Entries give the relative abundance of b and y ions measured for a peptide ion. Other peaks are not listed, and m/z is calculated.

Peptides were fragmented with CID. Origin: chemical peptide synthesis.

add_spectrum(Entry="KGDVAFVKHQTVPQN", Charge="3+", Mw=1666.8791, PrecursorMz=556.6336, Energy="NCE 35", productMz=[186.124, 261.119, 301.151, 309.666, 358.172, 359.200, 400.219, 412.206, 423.248, 457.241, 471.256, 491.777, 525.788, 599.322, 606.330, 618.325, 634.841, 684.375, 686.347, 704.391, 717.393, 741.889, 768.420, 770.399, 823.406, 845.488, 951.501, 982.547, 1050.569, 1110.605, 1211.653, 1310.722, 1407.774], rel=[2, 12, 12, 1, 462, 77, 6, 1, 2, 22, 18, 18, 6, 4, 40, 22, 9, 21, 12, 85, 63, 13, 1000, 299, 12, 8, 4, 3, 1, 1, 1, 4, 1], ion=["b2+", "y2+", "b3+", "b6++", "y3+", "b7++", "b4+", "y7++", "b8++", "y4+", "b5+", "b9++", "y9++", "y10++", "b11++", "b6+", "y11++", "y12++", "y6+", "b13++", "b7+", "y13++", "b14++", "y14++", "y7+", "b8+", "y8+", "b9+", "y9+", "b10+", "b11+", "b12+", "b13+"])

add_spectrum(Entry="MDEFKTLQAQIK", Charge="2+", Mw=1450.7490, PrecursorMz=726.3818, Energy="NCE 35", productMz=[247.075, 260.197, 376.117, 388.255, 401.245, 433.210, 459.293, 465.293, 497.239, 523.186, 532.758, 538.827, 587.351, 596.787, 603.348, 651.281, 653.329, 660.862, 700.435, 752.328, 801.483, 865.412, 929.578, 993.471, 1064.508, 1076.646, 1192.567, 1205.689, 1305.651, 1320.716], rel=[90, 43, 216, 43, 2, 4, 204, 33, 15, 166, 12, 290, 211, 58, 287, 102, 41, 170, 334, 122, 1000, 108, 405, 124, 73, 184, 131, 32, 131, 19], ion=["b2+", "y2+", "b3+", "y3+", "y7++", "b7++", "y4+", "y8++", "b8++", "b4+", "b9++", "y9++", "y5+", "b10++", "y10++", "b5+", "b11++", "y11++", "y6+", "b6+", "y7+", "b7+", "y8+", "b8+", "b9+", "y9+", "b10+", "y10+", "b11+", "y11+"])

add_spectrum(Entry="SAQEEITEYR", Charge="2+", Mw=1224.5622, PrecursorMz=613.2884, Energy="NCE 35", productMz=[175.119, 287.135, 338.182, 341.182, 405.703, 416.178, 467.225, 470.225, 534.254, 545.220, 568.273, 658.304, 681.357, 759.352, 810.399, 888.395, 939.442, 1051.458, 1067.500, 1138.537], rel=[23, 67, 514, 1, 2, 179, 428, 9, 1000, 298, 947, 408, 490, 210, 447, 237, 571, 124, 68, 1], ion=["y1+", "b3+", "y2+", "y5++", "y6++", "b4+", "y3+", "y7++", "y8++", "b5+", "y4+", "b6+", "y5+", "b7+", "y6+", "b8+", "y7+", "b9+", "y8+", "y9+"])

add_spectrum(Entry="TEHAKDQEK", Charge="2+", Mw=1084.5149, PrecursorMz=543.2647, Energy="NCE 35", productMz=[231.098, 260.124, 276.155, 368.156, 404.214, 428.220, 439.194, 519.241, 647.336, 682.315, 718.373, 810.374, 855.432, 939.417], rel=[21, 14, 18, 244, 295, 1000, 191, 109, 206, 197, 423, 40, 131, 251], ion=["b2+", "y4++", "y2+", "b3+", "y3+", "y7++", "b4+", "y4+", "y5+", "b6+", "y6+", "b7+", "y7+", "b8+"])

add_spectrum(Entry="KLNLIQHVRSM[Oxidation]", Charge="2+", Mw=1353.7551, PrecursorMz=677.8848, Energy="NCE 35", productMz=[242.186, 253.085, 323.160, 356.229, 387.190, 409.186, 424.261, 443.732, 469.313, 473.795, 500.274, 508.255, 551.846, 557.295, 582.397, 595.362, 613.837, 710.456, 773.372, 847.515, 886.456, 946.583, 999.540, 1102.684, 1113.583, 1189.716, 1226.667], rel=[36, 21, 14, 53, 10, 393, 59, 44, 116, 10, 31, 319, 362, 491, 417, 190, 785, 210, 1000, 254, 659, 402, 179, 37, 206, 44, 67], ion=["b2+", "y2+", "y5++", "b3+", "y6++", "y3+", "b7++", "y7++", "b4+", "b8++", "y8++", "y4+", "b9++", "y9++", "b5+", "b10++", "y10++", "b6+", "y6+", "b7+", "y7+", "b8+", "y8+", "b9+", "y9+", "b10+", "y10+"])

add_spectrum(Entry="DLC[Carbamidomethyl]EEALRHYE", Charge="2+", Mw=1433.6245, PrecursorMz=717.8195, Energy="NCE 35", productMz=[229.118, 311.124, 359.188, 389.149, 448.183, 459.227, 494.232, 518.192, 523.749, 562.761, 603.764, 604.284, 644.293, 647.234, 660.306, 718.271, 788.405, 831.355, 917.448, 987.456, 1046.490, 1124.515, 1206.521, 1287.579], rel=[21, 157, 2, 82, 251, 12, 62, 44, 20, 670, 1000, 1000, 792, 55, 514, 1, 347, 62, 282, 596, 228, 437, 80, 10], ion=["b2+", "y2+", "y5++", "b3+", "y3+", "y7++", "b8++", "b4+", "y8++", "b9++", "y9++", "y4+", "b10++", "b5+", "y10++", "b6+", "y6+", "b7+", "y7+", "b8+", "y8+", "b9+", "y9+", "b10+"])

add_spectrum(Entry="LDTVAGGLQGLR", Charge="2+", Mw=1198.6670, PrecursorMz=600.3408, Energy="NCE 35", productMz=[175.119, 229.118, 288.203, 322.198, 330.166, 345.224, 386.227, 429.234, 473.283, 486.285, 500.271, 543.799, 557.293, 586.367, 614.314, 643.389, 700.410, 727.398, 771.447, 855.457, 870.516, 912.479, 971.563, 1025.563, 1086.590], rel=[30, 33, 33, 10, 94, 241, 24, 101, 222, 163, 225, 19, 93, 99, 35, 250, 1000, 101, 996, 142, 121, 24, 51, 90, 7], ion=["y1+", "b2+", "y2+", "y6++", "b3+", "y3+", "y8++", "b4+", "y4+", "y10++", "b5+", "y11++", "b6+", "y5+", "b7+", "y6+", "y7+", "b8+", "y8+", "b9+", "y9+", "b10+", "y10+", "b11+", "y11+"])

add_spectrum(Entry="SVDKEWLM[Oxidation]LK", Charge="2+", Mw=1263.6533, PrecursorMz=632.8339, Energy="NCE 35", productMz=[187.108, 260.197, 280.140, 302.135, 373.179, 407.232, 418.223, 429.721, 430.230, 482.270, 503.239, 520.316, 539.784, 559.272, 589.318, 706.396, 745.352, 835.438, 858.436, 963.533, 1005.471, 1078.560, 1118.555], rel=[26, 84, 6, 56, 60, 206, 2, 3, 88, 357, 38, 264, 1000, 287, 85, 626, 130, 744, 187, 145, 150, 353, 157], ion=["b2+", "y2+", "b5++", "b3+", "b6++", "y3+", "y6++", "b7++", "b4+", "y7++", "b8++", "y4+", "y8++", "b5+", "y9++", "y5+", "b6+", "y6+", "b7+", "y7+", "b8+", "y8+", "b9+"])

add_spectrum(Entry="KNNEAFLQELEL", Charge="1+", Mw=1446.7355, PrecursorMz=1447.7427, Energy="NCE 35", productMz=[486.231, 503.271, 557.268, 631.330, 704.336, 744.414, 817.420, 891.482, 945.479, 962.519, 1074.521, 1091.562, 1187.605, 1205.605, 1316.648, 1319.648], rel=[17, 7, 41, 27, 115, 14, 263, 13, 260, 14, 354, 10, 712, 23, 1000, 28], ion=["b4+", "y4+", "b5+", "y5+", "b6+", "y6+", "b7+", "y7+", "b8+", "y8+", "b9+", "y9+", "b10+", "y10+", "b11+", "y11+"])

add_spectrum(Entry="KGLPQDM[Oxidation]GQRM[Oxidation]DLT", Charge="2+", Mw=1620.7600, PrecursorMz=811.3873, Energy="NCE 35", productMz=[233.150, 299.208, 348.177, 396.261, 418.700, 486.234, 492.218, 495.212, 524.319, 549.731, 564.285, 613.761, 637.803, 639.346, 651.313, 662.287, 695.316, 718.829, 747.340, 751.858, 779.372, 786.381, 836.393, 843.403, 971.461, 983.428, 1098.455, 1127.563, 1226.514, 1274.598, 1323.567, 1389.625, 1436.651, 1493.672], rel=[1, 10, 1, 2, 1, 1, 1, 1, 5, 1, 5, 2, 7, 124, 10, 60, 102, 14, 239, 54, 1000, 4, 8, 2, 6, 84, 9, 4, 2, 1, 30, 1, 1, 5], ion=["y2+", "b3+", "y3+", "b4+", "y7++", "b9++", "y8++", "y4+", "b5+", "y9++", "b10++", "y10++", "b11++", "b6+", "y5+", "y11++", "b12++", "y12++", "y13++", "b13++", "y6+", "b7+", "y7+", "b8+", "b9+", "y8+", "y9+", "b10+", "y10+", "b11+", "y11+", "b12+", "y12+", "y13+"])

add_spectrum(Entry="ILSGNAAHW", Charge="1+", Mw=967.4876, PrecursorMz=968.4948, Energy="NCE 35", productMz=[314.207, 342.156, 413.193, 484.230, 485.272, 556.309, 598.273, 627.346, 655.295, 742.327, 764.405, 855.411], rel=[3, 244, 61, 72, 8, 23, 27, 66, 121, 293, 1000, 34], ion=["b3+", "y2+", "y3+", "y4+", "b5+", "b6+", "y5+", "b7+", "y6+", "y7+", "b8+", "y8+"])

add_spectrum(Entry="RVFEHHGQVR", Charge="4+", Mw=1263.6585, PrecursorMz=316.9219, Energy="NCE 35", productMz=[137.597, 175.119, 199.447, 202.126, 230.137, 245.133, 256.177, 269.473, 274.187, 288.147, 288.481, 298.667, 331.167, 335.177, 337.170, 367.196, 370.193, 402.246, 403.245, 403.706, 431.718, 432.217, 459.267, 505.252, 532.288, 554.786, 596.326, 669.347], rel=[35, 170, 18, 8, 103, 622, 1000, 319, 586, 66, 103, 922, 166, 78, 172, 995, 56, 124, 982, 982, 459, 459, 243, 85, 183, 10, 83, 25], ion=["y2++", "y1+", "y5+++", "b3++", "y4++", "y6+++", "b2+", "b6+++", "y2+", "y7+++", "b7+++", "y5++", "b8+++", "b5++", "y8+++", "y6++", "y9+++", "y3+", "b3+", "b6++", "y7++", "b7++", "y4+", "y8++", "b4+", "y9++", "y5+", "b5+"])

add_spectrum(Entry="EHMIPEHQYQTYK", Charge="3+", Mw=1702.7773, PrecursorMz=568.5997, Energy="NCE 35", productMz=[206.116, 256.120, 267.109, 270.145, 310.176, 351.676, 369.168, 398.149, 411.224, 437.697, 484.235, 501.727, 511.233, 597.283, 608.286, 647.288, 653.825, 697.812, 702.346, 719.345, 779.343, 830.404, 874.388, 967.463, 1193.559], rel=[1, 12, 33, 4, 12, 4, 3, 20, 12, 31, 92, 27, 23, 1000, 4, 6, 173, 10, 54, 404, 14, 58, 6, 10, 6], ion=["y3++", "b4++", "b2+", "y4++", "y2+", "y5++", "b6++", "b3+", "y3+", "b7++", "y7++", "b8++", "b4+", "y9++", "b5+", "b10++", "y10++", "b11++", "y5+", "y11++", "b12++", "y6+", "b7+", "y7+", "y9+"])

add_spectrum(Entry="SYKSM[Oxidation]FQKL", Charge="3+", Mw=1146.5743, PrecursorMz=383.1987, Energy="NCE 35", productMz=[130.602, 132.102, 190.102, 251.103, 260.197, 268.166, 307.136, 341.683, 385.199, 388.255, 444.700, 449.247, 466.230, 508.747, 530.778, 535.324, 613.265, 682.359, 760.333, 769.391, 888.392], rel=[1, 78, 4, 1000, 60, 11, 18, 16, 1, 8, 9, 536, 11, 77, 172, 72, 7, 1, 1, 7, 4], ion=["y2++", "y1+", "b3++", "b2+", "y2+", "y4++", "b5++", "y5++", "y6++", "y3+", "b7++", "y7++", "b4+", "b8++", "y8++", "y4+", "b5+", "y5+", "b6+", "y6+", "b7+"])